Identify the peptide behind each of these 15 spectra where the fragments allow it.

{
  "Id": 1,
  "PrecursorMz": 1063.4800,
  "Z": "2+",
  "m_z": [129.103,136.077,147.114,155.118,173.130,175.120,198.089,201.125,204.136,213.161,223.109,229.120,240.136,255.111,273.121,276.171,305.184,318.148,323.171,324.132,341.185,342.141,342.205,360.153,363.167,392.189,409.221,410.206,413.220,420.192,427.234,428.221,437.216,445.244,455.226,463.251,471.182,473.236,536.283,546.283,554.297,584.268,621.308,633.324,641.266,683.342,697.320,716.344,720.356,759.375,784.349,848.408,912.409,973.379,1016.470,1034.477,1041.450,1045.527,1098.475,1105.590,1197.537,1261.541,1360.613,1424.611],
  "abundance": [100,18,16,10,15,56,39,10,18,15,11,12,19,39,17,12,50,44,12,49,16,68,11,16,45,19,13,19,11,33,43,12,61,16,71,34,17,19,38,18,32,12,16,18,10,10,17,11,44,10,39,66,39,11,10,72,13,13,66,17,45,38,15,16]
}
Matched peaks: 129.103 -> y1-18 | 136.077 -> imm(Y) | 147.114 -> y1 | 173.130 -> int SI-28 | 198.089 -> b3-18 | 201.125 -> int SI | 204.136 -> y2 | 213.161 -> int IV | 229.120 -> int VE | 255.111 -> b4-18 | 273.121 -> b4 | 305.184 -> y3 | 342.141 -> b5-18 | 342.205 -> int IVE | 360.153 -> b5 | 445.244 -> y5-18 | 455.226 -> b6-18 | 463.251 -> y5 | 473.236 -> b6 | 554.297 -> b7-18 | 633.324 -> y7-64 | 683.342 -> b8-18 | 697.320 -> y7 | 720.356 -> y8-64 | 784.349 -> y8 | 848.408 -> y10-64 | 912.409 -> y10 | 1034.477 -> y21^2 | 1041.450 -> y11 | 1098.475 -> y12 | 1197.537 -> y13-64 | 1261.541 -> y13 | 1360.613 -> y14-64 | 1424.611 -> y14
Candidates, best first: {"GGTGSIVEYYGEGASSM[Oxidation]SATGK isolated at M+1": "confident"}
Chemical formula: C88H137N23O36S; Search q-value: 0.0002; Residues whose order the peaks leave open: G2-G4, V7-E8, G13-A14, S16-M17, S18-A19

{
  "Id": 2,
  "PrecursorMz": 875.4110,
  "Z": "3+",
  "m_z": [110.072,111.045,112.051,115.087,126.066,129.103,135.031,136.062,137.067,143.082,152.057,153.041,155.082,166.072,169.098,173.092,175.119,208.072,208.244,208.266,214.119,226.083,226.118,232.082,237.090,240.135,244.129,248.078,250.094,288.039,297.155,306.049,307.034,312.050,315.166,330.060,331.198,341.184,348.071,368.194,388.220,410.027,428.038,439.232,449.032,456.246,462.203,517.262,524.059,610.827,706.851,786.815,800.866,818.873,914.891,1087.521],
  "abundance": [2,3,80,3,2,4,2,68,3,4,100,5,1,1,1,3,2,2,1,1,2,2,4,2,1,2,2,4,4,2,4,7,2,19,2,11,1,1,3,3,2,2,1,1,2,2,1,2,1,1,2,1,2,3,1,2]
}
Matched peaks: 115.087 -> a2 | 129.103 -> y1-18 | 143.082 -> b2 | 214.119 -> b3 | 297.155 -> b4-18 | 315.166 -> b4 | 331.198 -> y3 | 368.194 -> b5-18 | 388.220 -> y4 | 439.232 -> b6-18 | 517.262 -> y5 | 1087.521 -> y10
Candidates, best first: {"AAATAATASPTEKPST[Phospho]PKTEDEGPSK isolated at M+1": "possible", "AAATAATAS[Phospho]PTEKPSTPKTEDEGPSK isolated at M+1": "unlikely", "AAATAATASPTEKPS[Phospho]TPKTEDEGPSK isolated at M+1": "unlikely"}
The site of the modification is ambiguous.

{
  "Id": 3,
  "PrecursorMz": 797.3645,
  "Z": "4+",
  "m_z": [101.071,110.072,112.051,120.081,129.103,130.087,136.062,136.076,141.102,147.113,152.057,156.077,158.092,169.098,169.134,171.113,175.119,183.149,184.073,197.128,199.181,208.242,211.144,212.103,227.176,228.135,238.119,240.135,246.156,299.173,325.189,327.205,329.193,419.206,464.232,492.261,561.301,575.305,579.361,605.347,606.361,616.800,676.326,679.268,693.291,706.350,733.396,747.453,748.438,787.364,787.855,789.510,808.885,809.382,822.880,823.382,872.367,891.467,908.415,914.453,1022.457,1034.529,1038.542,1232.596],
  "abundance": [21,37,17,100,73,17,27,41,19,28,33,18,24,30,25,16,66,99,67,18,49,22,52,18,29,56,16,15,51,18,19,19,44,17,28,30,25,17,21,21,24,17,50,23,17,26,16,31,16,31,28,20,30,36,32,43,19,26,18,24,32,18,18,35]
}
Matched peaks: 101.071 -> imm(Q) | 120.081 -> imm(F) | 136.076 -> imm(Y) | 158.092 -> y1-17 | 175.119 -> y1 | 325.189 -> int PLN | 419.206 -> b3 | 464.232 -> y4 | 575.305 -> b4 | 616.800 -> y11^2 | 693.291 -> b11-18^2 | 706.350 -> y6 | 787.855 -> b14-98^2 | 872.367 -> b15^2 | 908.415 -> y8 | 1022.457 -> y9 | 1232.596 -> y11
Candidates, best first: {"RFDRPQS[Phospho]YESGPN[Deamidated]GAPLPLNSDLEAMSR isolated at M+1": "probable"}
Chemical formula: C132H206N39O49PS; Residues whose order the peaks leave open: R1-D3, P5-A15, P16-L17, P18-L19, S21-D22, L23-E24, A25-S27

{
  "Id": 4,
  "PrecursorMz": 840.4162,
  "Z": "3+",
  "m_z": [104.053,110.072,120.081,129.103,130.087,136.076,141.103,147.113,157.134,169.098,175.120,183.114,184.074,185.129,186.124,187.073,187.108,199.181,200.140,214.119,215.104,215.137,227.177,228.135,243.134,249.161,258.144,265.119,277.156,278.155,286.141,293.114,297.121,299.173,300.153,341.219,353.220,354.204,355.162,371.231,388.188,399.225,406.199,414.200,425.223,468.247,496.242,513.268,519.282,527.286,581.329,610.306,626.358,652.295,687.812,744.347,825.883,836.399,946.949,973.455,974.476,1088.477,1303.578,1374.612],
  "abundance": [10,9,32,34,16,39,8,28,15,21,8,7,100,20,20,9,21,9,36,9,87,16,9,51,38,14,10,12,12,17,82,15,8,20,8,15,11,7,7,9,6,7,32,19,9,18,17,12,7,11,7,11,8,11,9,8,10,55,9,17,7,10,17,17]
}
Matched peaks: 104.053 -> imm(M) | 110.072 -> imm(H) | 120.081 -> imm(F) | 129.103 -> y1-18 | 130.087 -> y1-17 | 136.076 -> imm(Y) | 147.113 -> y1 | 157.134 -> int AL-28 | 185.129 -> int AL | 187.073 -> int DA | 187.108 -> a2 | 199.181 -> int II-28 | 200.140 -> int LN-28 | 215.104 -> b2 | 227.177 -> int II | 228.135 -> int LN | 243.134 -> int IE | 249.161 -> int YL-28 | 258.144 -> a3 | 265.119 -> int EY-28 | 277.156 -> int YL | 278.155 -> y2 | 286.141 -> b3 | 293.114 -> int EY | 299.173 -> int ALN | 341.219 -> int LNI | 371.231 -> a4 | 388.188 -> int IEY-18 | 399.225 -> b4 | 406.199 -> int IEY | 414.200 -> int DALN | 425.223 -> y3 | 496.242 -> b5-17 | 513.268 -> b5 | 519.282 -> int IIEY | 610.306 -> y5 | 626.358 -> b6 | 652.295 -> y11^2 | 687.812 -> y12^2 | 744.347 -> y13^2 | 825.883 -> y14^2 | 836.399 -> y7 | 946.949 -> y16^2 | 973.455 -> y8 | 1088.477 -> y9 | 1303.578 -> y11 | 1374.612 -> y12
Candidates, best first: {"VDALNIIEYLASQDHPEANFMK isolated at M+1": "confident"}
Chemical formula: C112H172N28O36S; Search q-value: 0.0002; Residues whose order the peaks leave open: V1-D2, I7-E8, S12-Q13, P16-E17, A18-N19

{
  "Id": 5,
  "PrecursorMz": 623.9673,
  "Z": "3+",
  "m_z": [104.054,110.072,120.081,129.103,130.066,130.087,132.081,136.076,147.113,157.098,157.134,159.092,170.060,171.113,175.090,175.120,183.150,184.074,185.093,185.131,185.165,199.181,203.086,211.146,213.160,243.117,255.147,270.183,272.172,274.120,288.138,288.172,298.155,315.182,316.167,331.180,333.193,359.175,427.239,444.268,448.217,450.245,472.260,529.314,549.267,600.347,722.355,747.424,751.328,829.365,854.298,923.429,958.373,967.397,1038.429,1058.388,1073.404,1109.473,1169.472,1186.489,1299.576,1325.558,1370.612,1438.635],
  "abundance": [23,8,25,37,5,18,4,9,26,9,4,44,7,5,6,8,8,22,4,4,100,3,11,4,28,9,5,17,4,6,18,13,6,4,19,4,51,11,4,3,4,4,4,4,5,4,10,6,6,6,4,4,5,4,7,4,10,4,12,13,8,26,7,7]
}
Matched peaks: 104.054 -> imm(M) | 129.103 -> y1-18 | 130.087 -> y1-17 | 147.113 -> y1 | 157.098 -> int GV | 159.092 -> imm(W) | 171.113 -> int LG | 175.090 -> int MA-28 | 185.165 -> a2 | 203.086 -> int MA | 213.160 -> b2 | 270.183 -> b3 | 288.138 -> int GVM | 315.182 -> y2-18 | 316.167 -> y2-17 | 333.193 -> y2 | 359.175 -> int GVMA | 448.217 -> y3 | 549.267 -> y4 | 751.328 -> y12^2 | 958.373 -> y7 | 1073.404 -> y8 | 1169.472 -> y9-17 | 1186.489 -> y9 | 1299.576 -> y10 | 1370.612 -> y11
Candidates, best first: {"VLGVMALLDEEETDWK, carrying a sodium ion in place of a proton (+21.982 Da) at an undetermined site": "probable"}

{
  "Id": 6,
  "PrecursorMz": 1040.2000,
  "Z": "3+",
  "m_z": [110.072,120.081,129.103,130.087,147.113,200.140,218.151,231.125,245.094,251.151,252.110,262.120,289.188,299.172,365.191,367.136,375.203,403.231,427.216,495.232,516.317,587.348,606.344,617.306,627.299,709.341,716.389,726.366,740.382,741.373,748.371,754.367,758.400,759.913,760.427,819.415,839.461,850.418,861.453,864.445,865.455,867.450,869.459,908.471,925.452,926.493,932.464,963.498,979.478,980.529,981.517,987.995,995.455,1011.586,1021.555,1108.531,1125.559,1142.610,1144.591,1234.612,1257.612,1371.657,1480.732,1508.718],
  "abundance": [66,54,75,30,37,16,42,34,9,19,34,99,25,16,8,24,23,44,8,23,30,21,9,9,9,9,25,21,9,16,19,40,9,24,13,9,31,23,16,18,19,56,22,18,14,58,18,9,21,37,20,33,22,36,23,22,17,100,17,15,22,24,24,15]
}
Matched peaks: 110.072 -> imm(H) | 120.081 -> imm(F) | 129.103 -> y1-18 | 130.087 -> y1-17 | 147.113 -> y1 | 200.140 -> y2-18 | 218.151 -> y2 | 245.094 -> b2-17 | 251.151 -> int HL | 252.110 -> int NH | 262.120 -> b2 | 289.188 -> y3 | 299.172 -> int ALN | 365.191 -> int NHL | 367.136 -> int HND | 375.203 -> b3 | 403.231 -> y4 | 427.216 -> int DPLT | 495.232 -> int DKHN | 516.317 -> y5 | 587.348 -> y6 | 617.306 -> b5 | 627.299 -> int PLTDEA | 716.389 -> y7 | 726.366 -> a6 | 754.367 -> b6 | 850.418 -> b7-17 | 864.445 -> b16-18^2 | 867.450 -> b7 | 932.464 -> y9 | 963.498 -> b8-17 | 979.478 -> b18-17^2 | 980.529 -> b8 | 987.995 -> b18^2 | 1125.559 -> y22^2 | 1142.610 -> y11 | 1234.612 -> b12-18 | 1257.612 -> y12 | 1371.657 -> y13 | 1480.732 -> b14 | 1508.718 -> y14
Candidates, best first: {"FNLQNHLLGGASIDKHNDPLTDEALNAAK isolated at M+2": "confident"}
Chemical formula: C135H214N40O45; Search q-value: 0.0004; Residues whose order the peaks leave open: F1-N2, Q4-N5, G9-D14, P19-L20, T21-D22

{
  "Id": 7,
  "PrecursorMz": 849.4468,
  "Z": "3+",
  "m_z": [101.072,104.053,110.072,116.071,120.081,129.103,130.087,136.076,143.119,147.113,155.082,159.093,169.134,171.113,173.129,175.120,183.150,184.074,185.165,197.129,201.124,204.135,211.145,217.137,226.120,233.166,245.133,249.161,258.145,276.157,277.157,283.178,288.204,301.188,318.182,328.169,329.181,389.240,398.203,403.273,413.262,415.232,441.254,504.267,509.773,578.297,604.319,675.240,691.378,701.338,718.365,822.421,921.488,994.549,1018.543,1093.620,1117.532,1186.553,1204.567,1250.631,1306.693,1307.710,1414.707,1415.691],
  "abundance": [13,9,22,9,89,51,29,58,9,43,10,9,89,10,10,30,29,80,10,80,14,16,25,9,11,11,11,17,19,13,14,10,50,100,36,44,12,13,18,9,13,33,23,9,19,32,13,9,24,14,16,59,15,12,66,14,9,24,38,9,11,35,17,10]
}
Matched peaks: 104.053 -> imm(M) | 110.072 -> imm(H) | 120.081 -> imm(F) | 129.103 -> y1-18 | 130.087 -> y1-17 | 136.076 -> imm(Y) | 143.119 -> a2 | 147.113 -> y1 | 155.082 -> int PG | 169.134 -> int PV-28 | 171.113 -> b2 | 183.150 -> int PI-28 | 197.129 -> int PV | 204.135 -> y2 | 211.145 -> int PI | 217.137 -> int ML-28 | 245.133 -> int ML | 249.161 -> int LY-28 | 277.157 -> int LY | 283.178 -> y3-18 | 301.188 -> y3 | 318.182 -> b3 | 328.169 -> int PVM | 398.203 -> y4-17 | 415.232 -> y4 | 441.254 -> int IPVM | 509.773 -> y9^2 | 578.297 -> y5 | 604.319 -> int PVMLY | 691.378 -> y6 | 718.365 -> int PVMLYN | 822.421 -> y7 | 921.488 -> y8 | 1018.543 -> y9 | 1117.532 -> b10 | 1186.553 -> b11-18 | 1204.567 -> b11 | 1414.707 -> b13
Candidates, best first: {"LGFIVYGHDDSPIIPVMLYNPGK isolated at M+1": "confident"}
Chemical formula: C120H181N27O32S; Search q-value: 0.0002; Residues whose order the peaks leave open: L1-G2, I4-D10, P12-I13

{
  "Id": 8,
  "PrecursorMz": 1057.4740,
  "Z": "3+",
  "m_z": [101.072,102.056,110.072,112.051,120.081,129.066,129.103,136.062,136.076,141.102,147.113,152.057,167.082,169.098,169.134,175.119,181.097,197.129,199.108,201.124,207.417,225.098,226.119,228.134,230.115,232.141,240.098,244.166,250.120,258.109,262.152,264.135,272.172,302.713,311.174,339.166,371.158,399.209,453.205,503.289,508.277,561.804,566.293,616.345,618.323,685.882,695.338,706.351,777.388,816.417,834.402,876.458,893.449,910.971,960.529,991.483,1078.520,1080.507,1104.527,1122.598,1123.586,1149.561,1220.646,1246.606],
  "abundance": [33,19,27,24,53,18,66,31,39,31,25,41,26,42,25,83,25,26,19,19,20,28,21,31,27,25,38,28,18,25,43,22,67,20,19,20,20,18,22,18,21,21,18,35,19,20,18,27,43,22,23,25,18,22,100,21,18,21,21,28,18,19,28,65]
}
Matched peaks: 101.072 -> imm(Q) | 102.056 -> imm(E) | 110.072 -> imm(H) | 120.081 -> imm(F) | 175.119 -> y1 | 225.098 -> b2 | 262.152 -> y2 | 339.166 -> b6-18^2 | 371.158 -> int PASD | 453.205 -> b4 | 566.293 -> b5 | 695.338 -> b6 | 706.351 -> y7 | 777.388 -> y8 | 876.458 -> y9 | 991.483 -> y10 | 1078.520 -> y11 | 1080.507 -> b9 | 1149.561 -> y12 | 1246.606 -> y13
Candidates, best first: {"SHVELEEQQSS[Phospho]PTAATFPASDVASTAANSR isolated at M+2": "possible", "SHVELEEQQS[Phospho]SPTAATFPASDVASTAANSR isolated at M+2": "unlikely", "SHVELEEQQSSPT[Phospho]AATFPASDVASTAANSR isolated at M+2": "unlikely"}
The site of the modification is ambiguous.

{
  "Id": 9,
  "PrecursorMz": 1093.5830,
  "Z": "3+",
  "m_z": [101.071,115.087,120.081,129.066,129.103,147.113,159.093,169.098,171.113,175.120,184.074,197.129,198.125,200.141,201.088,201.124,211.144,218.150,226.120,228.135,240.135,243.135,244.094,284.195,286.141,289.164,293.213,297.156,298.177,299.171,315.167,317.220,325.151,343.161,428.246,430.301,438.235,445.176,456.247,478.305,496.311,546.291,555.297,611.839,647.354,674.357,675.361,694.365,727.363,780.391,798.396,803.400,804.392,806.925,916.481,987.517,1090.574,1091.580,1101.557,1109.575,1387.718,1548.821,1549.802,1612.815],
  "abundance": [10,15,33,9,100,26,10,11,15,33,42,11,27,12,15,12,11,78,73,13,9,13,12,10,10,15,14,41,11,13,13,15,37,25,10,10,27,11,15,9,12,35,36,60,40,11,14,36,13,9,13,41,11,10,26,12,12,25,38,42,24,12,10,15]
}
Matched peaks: 101.071 -> imm(Q) | 200.141 -> y2-18 | 201.124 -> y2-17 | 218.150 -> y2 | 244.094 -> b3 | 286.141 -> int LGD | 297.156 -> int QPA | 315.167 -> a4 | 317.220 -> y3 | 325.151 -> b4-18 | 343.161 -> b4 | 430.301 -> y4 | 438.235 -> b5-18 | 445.176 -> int PAEM[Oxidation] | 456.247 -> b5 | 496.311 -> int PTILA | 694.365 -> y13^2 | 727.363 -> b8 | 780.391 -> b9-18 | 798.396 -> b9 | 806.925 -> y15^2 | 1090.574 -> y10 | 1091.580 -> b12-18 | 1109.575 -> b12 | 1387.718 -> y13 | 1612.815 -> y15
Candidates, best first: {"EGGVLGDVAPTILAAMGLPQPAEM[Oxidation]TGQNLLVKA isolated at M+1": "probable"}
Chemical formula: C143H241N37O46S2; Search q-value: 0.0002; Residues whose order the peaks leave open: E1-G3, G6-V8, P10-I12, L13-L18, P19-Q20, P21-E23, M24-L29, K32-A33

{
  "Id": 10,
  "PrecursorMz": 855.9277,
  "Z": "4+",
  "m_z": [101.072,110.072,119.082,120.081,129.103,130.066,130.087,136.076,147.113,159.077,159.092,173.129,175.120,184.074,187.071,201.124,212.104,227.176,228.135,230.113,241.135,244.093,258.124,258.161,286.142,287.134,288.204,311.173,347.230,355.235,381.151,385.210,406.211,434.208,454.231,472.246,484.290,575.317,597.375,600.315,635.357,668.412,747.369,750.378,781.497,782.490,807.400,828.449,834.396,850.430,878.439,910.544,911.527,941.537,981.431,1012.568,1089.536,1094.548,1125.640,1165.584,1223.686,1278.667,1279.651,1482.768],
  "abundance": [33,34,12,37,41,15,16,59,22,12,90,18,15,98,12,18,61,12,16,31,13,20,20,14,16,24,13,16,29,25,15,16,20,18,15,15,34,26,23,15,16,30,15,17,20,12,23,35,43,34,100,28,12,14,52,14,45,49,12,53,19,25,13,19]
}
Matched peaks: 101.072 -> imm(Q) | 110.072 -> imm(H) | 129.103 -> y1-18 | 130.087 -> y1-17 | 136.076 -> imm(Y) | 147.113 -> y1 | 159.077 -> a2 | 159.092 -> imm(W) | 173.129 -> int SL-28 | 187.071 -> b2 | 201.124 -> int SL | 212.104 -> int PN | 228.135 -> int VQ | 230.113 -> int GTA | 244.093 -> int QD | 258.124 -> int AW | 286.142 -> b3 | 311.173 -> int PNV | 347.230 -> y3 | 381.151 -> int HDGA | 385.210 -> b4 | 484.290 -> y4 | 597.375 -> y5 | 635.357 -> b6 | 668.412 -> y6 | 750.378 -> b7 | 781.497 -> y7 | 807.400 -> b8 | 850.430 -> y15-17^2 | 878.439 -> b9 | 910.544 -> y8 | 1089.536 -> b11 | 1165.584 -> y21^2 | 1223.686 -> y11
Candidates, best first: {"ADVVLHDGAPNVGTAWVQDSYNQAELALHSLK isolated at M+2": "likely", "ADVVLHDGAPNVGTAWVQ[Deamidated]DSYNQAELALHSLK isolated at M+1": "unlikely", "ADVVLHDGAPNVGTAWVQDSYN[Deamidated]QAELALHSLK isolated at M+1": "unlikely", "ADVVLHDGAPN[Deamidated]VGTAWVQDSYNQAELALHSLK isolated at M+1": "unlikely"}
Deamidation and a 13C precursor both add about 1 Da.

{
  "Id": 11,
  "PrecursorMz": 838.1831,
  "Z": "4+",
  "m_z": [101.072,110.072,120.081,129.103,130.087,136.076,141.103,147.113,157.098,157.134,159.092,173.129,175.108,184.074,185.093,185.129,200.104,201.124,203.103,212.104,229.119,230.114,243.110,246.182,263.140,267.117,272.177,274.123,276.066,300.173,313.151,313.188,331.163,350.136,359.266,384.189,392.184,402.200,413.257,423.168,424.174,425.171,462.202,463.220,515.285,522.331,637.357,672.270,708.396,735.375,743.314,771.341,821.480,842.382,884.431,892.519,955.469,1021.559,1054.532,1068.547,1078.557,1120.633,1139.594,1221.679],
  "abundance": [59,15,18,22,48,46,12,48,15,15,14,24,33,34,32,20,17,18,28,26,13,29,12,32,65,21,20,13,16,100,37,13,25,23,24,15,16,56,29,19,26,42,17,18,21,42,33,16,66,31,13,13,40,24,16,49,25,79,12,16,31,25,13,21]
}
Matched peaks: 101.072 -> imm(Q) | 110.072 -> imm(H) | 129.103 -> y1-18 | 130.087 -> y1-17 | 136.076 -> imm(Y) | 147.113 -> y1 | 157.134 -> int AI-28 | 173.129 -> int TV-28 | 175.108 -> a2 | 185.093 -> b2-18 | 185.129 -> int AI | 200.104 -> int QA | 201.124 -> int TV | 203.103 -> b2 | 212.104 -> int TQ-18 | 229.119 -> int VE | 230.114 -> int TQ | 243.110 -> int AGN | 246.182 -> y2 | 313.151 -> b3-18 | 313.188 -> int QAI | 331.163 -> b3 | 350.136 -> int YGE | 359.266 -> y3 | 384.189 -> b4-18 | 392.184 -> int DYL | 402.200 -> b4 | 463.220 -> int LADY | 515.285 -> b5 | 522.331 -> y4 | 637.357 -> y5 | 708.396 -> y6 | 735.375 -> b14^2 | 821.480 -> y7 | 892.519 -> y8 | 1021.559 -> y9 | 1120.633 -> y10 | 1221.679 -> y11
Candidates, best first: {"TTQAILVAHYGENAVAGNSTQTVEALADYLVK isolated at M+2": "likely", "TTQAILVAHYGENAVAGN[Deamidated]STQTVEALADYLVK isolated at M+1": "unlikely"}
Deamidation and a 13C precursor both add about 1 Da.

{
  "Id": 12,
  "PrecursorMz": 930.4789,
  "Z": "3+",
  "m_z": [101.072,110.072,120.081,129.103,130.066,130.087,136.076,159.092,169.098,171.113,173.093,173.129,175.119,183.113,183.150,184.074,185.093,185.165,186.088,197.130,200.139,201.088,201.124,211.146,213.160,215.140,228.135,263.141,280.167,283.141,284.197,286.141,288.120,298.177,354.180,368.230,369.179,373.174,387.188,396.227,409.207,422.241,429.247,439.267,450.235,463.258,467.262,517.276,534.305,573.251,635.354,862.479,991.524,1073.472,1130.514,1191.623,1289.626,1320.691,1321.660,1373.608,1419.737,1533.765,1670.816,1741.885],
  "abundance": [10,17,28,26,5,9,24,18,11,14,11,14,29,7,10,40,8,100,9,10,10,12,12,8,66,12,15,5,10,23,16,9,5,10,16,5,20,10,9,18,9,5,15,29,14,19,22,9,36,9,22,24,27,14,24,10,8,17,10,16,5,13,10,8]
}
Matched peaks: 110.072 -> imm(H) | 136.076 -> imm(Y) | 175.119 -> y1 | 185.165 -> a2 | 213.160 -> b2 | 284.197 -> b3 | 286.141 -> int GLD | 288.120 -> int AES | 373.174 -> int SGLD | 387.188 -> int VAES | 517.276 -> y4-17 | 534.305 -> y4 | 635.354 -> y5 | 862.479 -> y7 | 991.524 -> y8 | 1191.623 -> y10 | 1320.691 -> y11 | 1419.737 -> y12 | 1741.885 -> y15
Candidates, best first: {"IVAESGLDVYAHNVETVENLTPYVR isolated at M+1": "confident"}
Chemical formula: C124H194N32O41; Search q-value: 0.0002; Residues whose order the peaks leave open: I1-V2, E4-Y10, A11-N13, T16-V17, N19-L20, P22-V24

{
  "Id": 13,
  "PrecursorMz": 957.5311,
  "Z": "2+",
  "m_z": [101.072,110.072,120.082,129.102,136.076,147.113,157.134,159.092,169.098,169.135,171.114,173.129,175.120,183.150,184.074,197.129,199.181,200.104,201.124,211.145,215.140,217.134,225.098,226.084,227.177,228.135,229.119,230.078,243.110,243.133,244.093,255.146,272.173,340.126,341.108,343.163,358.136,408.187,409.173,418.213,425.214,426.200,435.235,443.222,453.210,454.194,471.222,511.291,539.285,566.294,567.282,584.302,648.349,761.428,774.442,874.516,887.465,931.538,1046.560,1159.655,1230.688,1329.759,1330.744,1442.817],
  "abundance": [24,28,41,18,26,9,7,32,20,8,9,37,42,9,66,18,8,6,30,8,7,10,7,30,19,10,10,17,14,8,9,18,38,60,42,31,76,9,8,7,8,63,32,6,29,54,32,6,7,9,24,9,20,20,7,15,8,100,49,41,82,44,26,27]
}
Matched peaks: 101.072 -> a1 | 136.076 -> imm(Y) | 171.114 -> int VA | 175.120 -> y1 | 199.181 -> int IL-28 | 201.124 -> int DI-28 | 225.098 -> b2-18 | 226.084 -> b2-17 | 227.177 -> int IL | 228.135 -> int LN | 229.119 -> int DI | 230.078 -> int ND | 243.110 -> b2 | 255.146 -> y2-17 | 272.173 -> y2 | 340.126 -> b3-18 | 341.108 -> b3-17 | 343.163 -> int NDI | 358.136 -> b3 | 418.213 -> y3-17 | 435.235 -> y3 | 453.210 -> b4-18 | 454.194 -> b4-17 | 471.222 -> b4 | 566.294 -> b5-18 | 567.282 -> b5-17 | 584.302 -> b5 | 648.349 -> y5 | 761.428 -> y6 | 874.516 -> y7 | 931.538 -> y8 | 1046.560 -> y9 | 1159.655 -> y10 | 1230.688 -> y11 | 1329.759 -> y12
Candidates, best first: {"QNDILVALDGILNVYPR isolated at M+1": "confident"}
Chemical formula: C86H141N23O26; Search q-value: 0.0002; Residues whose order the peaks leave open: Q1-N2, N13-V14

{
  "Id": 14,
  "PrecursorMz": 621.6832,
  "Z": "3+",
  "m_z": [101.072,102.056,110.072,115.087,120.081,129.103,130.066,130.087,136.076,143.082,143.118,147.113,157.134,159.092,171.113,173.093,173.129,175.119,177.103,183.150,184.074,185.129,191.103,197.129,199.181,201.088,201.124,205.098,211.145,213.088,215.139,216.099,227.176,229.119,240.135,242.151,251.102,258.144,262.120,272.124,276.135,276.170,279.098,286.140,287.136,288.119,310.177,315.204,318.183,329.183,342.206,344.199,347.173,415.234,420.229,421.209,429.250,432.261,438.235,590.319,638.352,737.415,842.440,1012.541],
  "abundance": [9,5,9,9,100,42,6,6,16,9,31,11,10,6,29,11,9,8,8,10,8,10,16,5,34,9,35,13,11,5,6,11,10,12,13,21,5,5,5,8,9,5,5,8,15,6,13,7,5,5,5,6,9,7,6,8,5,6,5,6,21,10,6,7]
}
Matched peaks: 101.072 -> imm(Q) | 102.056 -> imm(E) | 129.103 -> y1-18 | 130.087 -> y1-17 | 136.076 -> imm(Y) | 143.118 -> a2 | 147.113 -> y1 | 171.113 -> b2 | 242.151 -> b3 | 286.140 -> int VDA | 310.177 -> y2 | 329.183 -> int SLQ | 421.209 -> y3-17 | 438.235 -> y3 | 638.352 -> y5 | 737.415 -> y6 | 1012.541 -> b10
Candidates, best first: {"VAALEKVDADLVSLQYK isolated at M+1": "confident"}
Chemical formula: C84H140N20O27; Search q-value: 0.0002; Residues whose order the peaks leave open: V1-A2, L4-D10, S13-L14

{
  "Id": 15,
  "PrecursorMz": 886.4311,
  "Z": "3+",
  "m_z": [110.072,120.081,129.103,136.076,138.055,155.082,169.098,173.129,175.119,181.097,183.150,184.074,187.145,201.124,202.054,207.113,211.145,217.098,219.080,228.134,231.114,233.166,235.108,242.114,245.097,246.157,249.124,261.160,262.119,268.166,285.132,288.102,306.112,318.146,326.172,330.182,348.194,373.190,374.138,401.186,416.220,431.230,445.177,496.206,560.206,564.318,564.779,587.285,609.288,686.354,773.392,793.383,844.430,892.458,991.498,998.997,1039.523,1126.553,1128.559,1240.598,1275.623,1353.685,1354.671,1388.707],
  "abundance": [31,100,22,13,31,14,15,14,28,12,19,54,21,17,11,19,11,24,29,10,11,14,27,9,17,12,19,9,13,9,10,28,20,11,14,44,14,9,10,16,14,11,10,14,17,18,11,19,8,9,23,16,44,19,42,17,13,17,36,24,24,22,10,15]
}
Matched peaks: 110.072 -> imm(H) | 120.081 -> imm(F) | 173.129 -> int SL-28 | 175.119 -> y1 | 201.124 -> int SL | 207.113 -> a2 | 217.098 -> b2-18 | 231.114 -> int FT-18 | 233.166 -> int LF-28 | 235.108 -> b2 | 242.114 -> int PSG | 245.097 -> int PM[Oxidation] | 249.124 -> int FT | 261.160 -> int LF | 285.132 -> int FH | 330.182 -> b3-18 | 348.194 -> b3 | 374.138 -> int PM[Oxidation]E | 416.220 -> y4 | 445.177 -> int PM[Oxidation]EA | 560.206 -> int PM[Oxidation]EAD | 564.779 -> y11^2 | 587.285 -> y6 | 686.354 -> y7 | 773.392 -> y8 | 844.430 -> y9 | 991.498 -> y10 | 1128.559 -> y11 | 1275.623 -> y12 | 1388.707 -> y13
Candidates, best first: {"FSLFTPM[Oxidation]EADILFHFASVGNPSGR isolated at M+1": "confident"}
Chemical formula: C122H178N30O35S; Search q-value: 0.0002; Residues whose order the peaks leave open: F1-S2, F4-I11, G19-N20, P21-G23

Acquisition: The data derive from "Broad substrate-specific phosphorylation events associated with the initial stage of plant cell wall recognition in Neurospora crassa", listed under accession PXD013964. The analysed material came from Neurospora crassa. For digestion, trypsin was used. Instrument | Q Exactive.